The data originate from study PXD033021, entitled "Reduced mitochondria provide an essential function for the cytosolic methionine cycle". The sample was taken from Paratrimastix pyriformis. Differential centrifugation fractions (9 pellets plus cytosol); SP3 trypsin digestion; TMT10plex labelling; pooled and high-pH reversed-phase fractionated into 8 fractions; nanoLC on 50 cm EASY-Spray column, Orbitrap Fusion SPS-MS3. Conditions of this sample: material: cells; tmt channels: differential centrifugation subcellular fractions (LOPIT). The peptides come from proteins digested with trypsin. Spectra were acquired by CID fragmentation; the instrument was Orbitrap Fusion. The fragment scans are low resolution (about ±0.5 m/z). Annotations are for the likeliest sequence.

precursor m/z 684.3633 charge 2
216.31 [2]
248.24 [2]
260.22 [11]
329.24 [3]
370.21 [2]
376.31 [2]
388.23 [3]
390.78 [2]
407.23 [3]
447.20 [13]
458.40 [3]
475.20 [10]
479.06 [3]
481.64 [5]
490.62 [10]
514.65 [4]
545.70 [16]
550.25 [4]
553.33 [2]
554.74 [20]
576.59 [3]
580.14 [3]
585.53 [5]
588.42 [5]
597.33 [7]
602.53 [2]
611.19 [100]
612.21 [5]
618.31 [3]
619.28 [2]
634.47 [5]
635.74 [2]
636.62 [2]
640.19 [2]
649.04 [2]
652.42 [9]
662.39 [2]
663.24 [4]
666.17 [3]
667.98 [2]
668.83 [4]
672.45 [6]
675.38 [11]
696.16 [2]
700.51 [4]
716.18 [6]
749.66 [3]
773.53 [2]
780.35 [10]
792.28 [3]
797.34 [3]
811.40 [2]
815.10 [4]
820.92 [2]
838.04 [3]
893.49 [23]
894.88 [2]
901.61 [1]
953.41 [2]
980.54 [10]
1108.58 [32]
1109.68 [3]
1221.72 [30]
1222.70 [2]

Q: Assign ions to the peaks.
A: [(260.22, "y2 +IQ"), (388.23, "y3 +Q"), (475.20, "y4 +S"), (588.42, "y5 +L"), (553.33, "b2 +[+229.1629]-YC[+57.0215]"), (652.42, "b3 +V"), (780.35, "b4 +Q"), (893.49, "b5 +L"), (980.54, "b6 +S"), (1108.58, "b7 +Q"), (1221.72, "b8 +I"), (797.34, "y7-H2O"), (634.47, "b3-H2O"), (675.38, "p-H2O(2+)"), (1109.68, "b7 13C"), (1222.70, "b8 13C")]

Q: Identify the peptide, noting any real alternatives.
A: [+229.1629]-YC[+57.0215]VQLSQIQ [near certain]

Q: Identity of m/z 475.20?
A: The m/z 475.20 peak is y4, meaning the last 4 residues (SQIQ), charge 1+.

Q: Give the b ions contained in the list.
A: b2, b3, b4, b5, b6, b7 and b8.